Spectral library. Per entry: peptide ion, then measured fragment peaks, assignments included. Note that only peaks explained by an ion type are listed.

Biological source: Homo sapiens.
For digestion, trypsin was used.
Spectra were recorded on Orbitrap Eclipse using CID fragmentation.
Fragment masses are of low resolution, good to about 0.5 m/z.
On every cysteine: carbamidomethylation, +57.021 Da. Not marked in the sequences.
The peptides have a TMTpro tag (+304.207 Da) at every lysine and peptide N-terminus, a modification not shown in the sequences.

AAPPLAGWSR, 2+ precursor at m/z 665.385
* 348.28 / 9 a1
* 376.28 / 43 b1
* 377.33 / 7 b1 13C
* 419.28 / 8 a2
* 447.28 / 60 b2
* 559.42 / 6 y5-NH3
* 656.39 / 21 precursor-H2O^2
* 754.51 / 10 b5
* 825.53 / 13 b6
* 882.56 / 15 b7
* 883.49 / 100 y8
* 884.50 / 24 y8 13C
* 954.54 / 52 y9
* 955.55 / 13 y9 13C
* 1155.66 / 8 b9
ID confidence: 99%

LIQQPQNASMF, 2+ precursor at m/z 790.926
* 418.29 / 50 b1
* 531.36 / 87 b2
* 569.31 / 29 y5
* 659.43 / 100 b3
* 759.53 / 36 a4
* 776.48 / 20 y7-H2O
* 781.76 / 39 precursor-H2O^2
* 922.45 / 43 y8
* 1012.62 / 40 b6
* 1050.47 / 52 y9
* 1126.62 / 26 b7
* 1163.59 / 36 y10
* 1197.68 / 92 b8
* 1284.74 / 45 b9
ID confidence: 99%

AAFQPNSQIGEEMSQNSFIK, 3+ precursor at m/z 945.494
* 451.37 / 95 y1
* 452.38 / 15 y1 13C
* 564.41 / 81 y2
* 565.42 / 29 y2 13C
* 594.39 / 21 b3
* 631.54 / 36 b9^2
* 711.49 / 33 y3
* 722.44 / 92 b4
* 723.48 / 24 b4 13C
* 789.07 / 32 b12^2
* 798.53 / 28 y4
* 912.57 / 34 y5
* 913.72 / 16 y5 13C
* 1019.23 / 56 b16^2
* 1048.29 / 14 y16-H2O^2
* 1053.81 / 24 b17-H2O^2
* 1057.24 / 27 y16^2
* 1062.73 / 79 b17^2
* 1127.33 / 100 b18-H2O^2
* 1148.61 / 20 b8
* 1183.85 / 33 b19-H2O^2
* 1192.84 / 83 b19^2
* 1261.69 / 41 b9
* 1262.71 / 21 b9 13C
* 1447.80 / 15 b11
ID confidence: 99%